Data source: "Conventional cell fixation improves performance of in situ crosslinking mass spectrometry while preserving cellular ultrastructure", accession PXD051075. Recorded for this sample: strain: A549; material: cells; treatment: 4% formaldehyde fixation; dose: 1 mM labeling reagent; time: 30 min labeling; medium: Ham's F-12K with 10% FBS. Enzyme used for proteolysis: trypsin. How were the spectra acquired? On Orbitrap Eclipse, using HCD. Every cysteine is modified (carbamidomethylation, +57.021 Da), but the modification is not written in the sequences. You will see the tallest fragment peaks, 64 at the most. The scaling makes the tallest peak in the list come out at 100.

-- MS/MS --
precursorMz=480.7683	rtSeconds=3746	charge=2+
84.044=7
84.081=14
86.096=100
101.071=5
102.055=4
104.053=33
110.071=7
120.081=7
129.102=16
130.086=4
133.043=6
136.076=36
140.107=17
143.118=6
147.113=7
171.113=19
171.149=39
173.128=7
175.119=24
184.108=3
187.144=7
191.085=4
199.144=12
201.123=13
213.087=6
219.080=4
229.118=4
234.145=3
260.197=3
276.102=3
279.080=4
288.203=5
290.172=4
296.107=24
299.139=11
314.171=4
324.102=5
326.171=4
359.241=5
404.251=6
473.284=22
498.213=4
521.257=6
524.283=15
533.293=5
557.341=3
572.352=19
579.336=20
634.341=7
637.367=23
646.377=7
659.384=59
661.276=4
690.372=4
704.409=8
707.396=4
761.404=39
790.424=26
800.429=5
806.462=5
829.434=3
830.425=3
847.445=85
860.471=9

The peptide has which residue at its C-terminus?
Residue: arginine (R).

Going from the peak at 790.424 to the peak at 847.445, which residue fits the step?
Between the peaks lies a gap of 57.021, matching glycine (G), for which the residue mass is 57.021.

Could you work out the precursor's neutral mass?
Applying (m/z − 1.00728) × 2 yields 959.522 Da.

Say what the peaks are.
175.119 y1 +R; 288.203 y2 +I; 359.241 y3 +A; 473.284 y4 +N; 572.352 y5 +V; 659.384 y6 +S; 790.424 y7 +M; 847.445 y8 +G; 171.113 b2 +IG; 829.434 y8-H2O; 830.425 y8-NH3; 143.118 a2; 191.085 int MS-CO; 219.080 int MS; 276.102 int GMS; 86.096 imm L/I; 104.053 imm M

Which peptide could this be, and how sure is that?
- IGMSVNAIR, confident, 99%
Probable co-eluting peptide: VVDLEGSLK/2 at m/z 480.27, with 147.113 y1; 199.144 b2; 260.197 y2; 314.171 b3; 404.251 y4; 533.293 y5; 646.377 y6; 761.404 y7; 860.471 y8